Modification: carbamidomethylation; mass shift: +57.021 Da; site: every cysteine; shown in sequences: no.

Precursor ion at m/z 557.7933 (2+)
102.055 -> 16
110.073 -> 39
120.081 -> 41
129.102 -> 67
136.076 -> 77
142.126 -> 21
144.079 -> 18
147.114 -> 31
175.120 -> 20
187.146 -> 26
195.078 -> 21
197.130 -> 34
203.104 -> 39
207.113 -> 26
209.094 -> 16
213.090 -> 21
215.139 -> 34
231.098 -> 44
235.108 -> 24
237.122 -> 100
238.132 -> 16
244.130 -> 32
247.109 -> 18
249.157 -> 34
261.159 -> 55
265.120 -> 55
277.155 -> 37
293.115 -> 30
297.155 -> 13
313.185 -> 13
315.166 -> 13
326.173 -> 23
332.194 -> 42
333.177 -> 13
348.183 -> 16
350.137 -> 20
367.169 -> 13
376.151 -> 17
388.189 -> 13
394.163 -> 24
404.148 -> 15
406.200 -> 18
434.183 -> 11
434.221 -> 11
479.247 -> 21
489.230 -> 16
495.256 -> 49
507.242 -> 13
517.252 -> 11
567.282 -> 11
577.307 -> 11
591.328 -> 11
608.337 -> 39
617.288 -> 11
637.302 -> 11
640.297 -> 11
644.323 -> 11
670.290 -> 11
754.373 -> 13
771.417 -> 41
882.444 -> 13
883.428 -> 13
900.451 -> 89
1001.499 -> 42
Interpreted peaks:
147.114 y1 +K
261.159 y2 +N
332.194 y3 +A
495.256 y4 +Y
608.337 y5 +L
771.417 y6 +Y
900.451 y7 +E
1001.499 y8 +T
215.139 b2 +IT
507.242 b4 +EY
129.102 y1-18
244.130 y2-17
315.166 y3-17
754.373 y6-17
882.444 y7-18
883.428 y7-17
197.130 b2-18
326.173 b3-18
489.230 b4-18
187.146 a2
203.104 int TE-28
207.113 int YA-28
231.098 int TE
235.108 int YA
265.120 int EY-28
277.155 int YL
293.115 int EY
376.151 int TEY-18
388.189 int EYL-18
394.163 int TEY
406.200 int EYL
102.055 immonium E
136.076 immonium Y
Best match: ITEYLYANK 99%
Modified residues: none; Calculated monoisotopic mass: 1113.5706 Da; Explained intensity: 65%; Source protein: Malic enzyme (ME2, G1T3A6); Species: Oryctolagus cuniculus; Precursor neutral mass: 1113.572 Da; Residues whose order the peaks leave open: none

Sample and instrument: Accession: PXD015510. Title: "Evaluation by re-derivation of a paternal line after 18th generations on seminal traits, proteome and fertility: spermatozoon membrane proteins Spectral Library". The biological material was derived from Oryctolagus cuniculus cuniculus. Recorded for this sample: strain: paternal line R; material: spermatozoa. For digestion, trypsin was used. Data were collected on TripleTOF 5600.